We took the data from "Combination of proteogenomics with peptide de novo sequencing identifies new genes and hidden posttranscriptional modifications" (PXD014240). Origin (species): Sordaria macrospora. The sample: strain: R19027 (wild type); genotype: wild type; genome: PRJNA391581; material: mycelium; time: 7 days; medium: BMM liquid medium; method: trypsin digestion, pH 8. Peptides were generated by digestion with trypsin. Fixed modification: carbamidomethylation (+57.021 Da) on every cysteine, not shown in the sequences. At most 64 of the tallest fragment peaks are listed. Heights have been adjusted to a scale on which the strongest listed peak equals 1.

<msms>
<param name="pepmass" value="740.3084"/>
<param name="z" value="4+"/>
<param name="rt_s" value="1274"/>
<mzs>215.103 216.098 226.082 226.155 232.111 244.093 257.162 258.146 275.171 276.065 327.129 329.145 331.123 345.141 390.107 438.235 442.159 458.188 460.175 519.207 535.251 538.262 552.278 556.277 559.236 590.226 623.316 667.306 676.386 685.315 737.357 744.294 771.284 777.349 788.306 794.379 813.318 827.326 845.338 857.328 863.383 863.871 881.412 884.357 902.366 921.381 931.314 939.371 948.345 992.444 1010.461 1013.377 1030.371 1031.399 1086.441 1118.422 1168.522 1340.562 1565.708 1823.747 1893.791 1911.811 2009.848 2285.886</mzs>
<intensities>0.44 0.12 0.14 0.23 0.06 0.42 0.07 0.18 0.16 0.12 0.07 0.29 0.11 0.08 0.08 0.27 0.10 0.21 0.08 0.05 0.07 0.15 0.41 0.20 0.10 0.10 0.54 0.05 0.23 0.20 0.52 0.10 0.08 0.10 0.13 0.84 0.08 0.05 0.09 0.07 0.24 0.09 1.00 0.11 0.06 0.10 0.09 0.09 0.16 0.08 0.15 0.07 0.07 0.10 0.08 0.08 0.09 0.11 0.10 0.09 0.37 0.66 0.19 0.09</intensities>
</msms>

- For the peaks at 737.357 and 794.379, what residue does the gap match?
  Measured gap 57.022 versus residue mass 57.021: a match to glycine (G).

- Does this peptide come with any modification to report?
  No, nothing to report.

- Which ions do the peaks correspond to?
    275.171 y2
  438.235 y3
  552.278 y4
  623.316 y5
  737.357 y6
  794.379 y7
  881.412 y8
  1010.461 y9
  1168.522 y11
  1340.562 y13
  1565.708 y15
  863.383 y16^2
  1911.811 y18
  215.103 b2
  329.145 b3
  458.188 b4
  559.236 b5
  788.306 b7
  948.345 b8
  257.162 y2-18
  258.146 y2-17
  535.251 y4-17
  777.349 y7-17
  992.444 y9-18
  1823.747 y17-17
  1893.791 y18-18
  771.284 b7-17
  931.314 b8-17
  1030.371 b9-17
  216.098 TN internal
  226.082 NE-18 internal
  226.155 PK internal
  244.093 NE internal
  276.065 DC internal
  327.129 NET-18 internal
  331.123 TND internal
  345.141 NET internal
  390.107 NDC internal

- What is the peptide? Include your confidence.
  DVNETNDCVADCPKGDGTESGNANYQK 99%

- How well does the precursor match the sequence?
  m/z calculated: 740.3083. Resulting error: +0.2 ppm.

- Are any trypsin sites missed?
  Missed cleavage count: 1; located after K14.

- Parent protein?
  Uncharacterized protein (SMACR_04854, A0A8S9A155), residues 64 to 90.